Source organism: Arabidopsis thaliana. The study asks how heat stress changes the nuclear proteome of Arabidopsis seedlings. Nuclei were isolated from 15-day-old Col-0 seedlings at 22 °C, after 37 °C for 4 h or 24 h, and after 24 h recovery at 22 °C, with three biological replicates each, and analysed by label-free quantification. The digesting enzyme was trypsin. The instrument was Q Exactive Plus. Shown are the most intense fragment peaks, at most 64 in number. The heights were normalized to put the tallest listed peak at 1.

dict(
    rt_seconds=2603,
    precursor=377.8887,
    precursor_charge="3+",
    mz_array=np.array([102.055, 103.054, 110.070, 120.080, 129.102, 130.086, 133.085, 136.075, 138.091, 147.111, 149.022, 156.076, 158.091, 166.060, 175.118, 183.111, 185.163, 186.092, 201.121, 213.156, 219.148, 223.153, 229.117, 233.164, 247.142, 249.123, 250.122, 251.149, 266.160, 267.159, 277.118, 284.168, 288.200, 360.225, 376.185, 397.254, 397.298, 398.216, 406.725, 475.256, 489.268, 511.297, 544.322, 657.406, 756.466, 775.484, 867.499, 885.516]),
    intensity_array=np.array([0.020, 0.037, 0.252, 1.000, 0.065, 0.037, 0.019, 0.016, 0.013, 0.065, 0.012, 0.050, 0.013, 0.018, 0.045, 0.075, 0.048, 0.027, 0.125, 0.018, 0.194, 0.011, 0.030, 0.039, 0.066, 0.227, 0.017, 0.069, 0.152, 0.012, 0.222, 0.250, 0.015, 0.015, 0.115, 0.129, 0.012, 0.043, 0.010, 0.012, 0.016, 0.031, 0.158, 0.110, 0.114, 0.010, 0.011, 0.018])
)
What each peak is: {"147.111": "y1", "284.168": "y2", "397.254": "y3", "544.322": "y4", "657.406": "y5", "756.466": "y6", "885.516": "y7", "247.142": "b2", "376.185": "b3", "475.256": "b4", "129.102": "y1-H2O", "130.086": "y1-NH3", "266.160": "y2-H2O", "867.499": "y7-H2O", "219.148": "a2", "201.121": "internal EV-CO", "223.153": "internal IH-CO", "229.117": "internal EV", "249.123": "internal FE-CO", "251.149": "internal IH", "277.118": "internal FE", "360.225": "internal VLF", "398.216": "internal FIH", "489.268": "internal FEVL", "511.297": "internal LFIH", "102.055": "E immonium", "110.070": "H immonium", "120.080": "F immonium"}
Proposed peptide: VFEVLFIHK, 99%
PTMs: none
Chemical formula: C57H86N12O12
Calculated monoisotopic mass: 1130.6488 Da
Backbone bonds with an ion: 7 of 8
Neutral mass: 1130.644 Da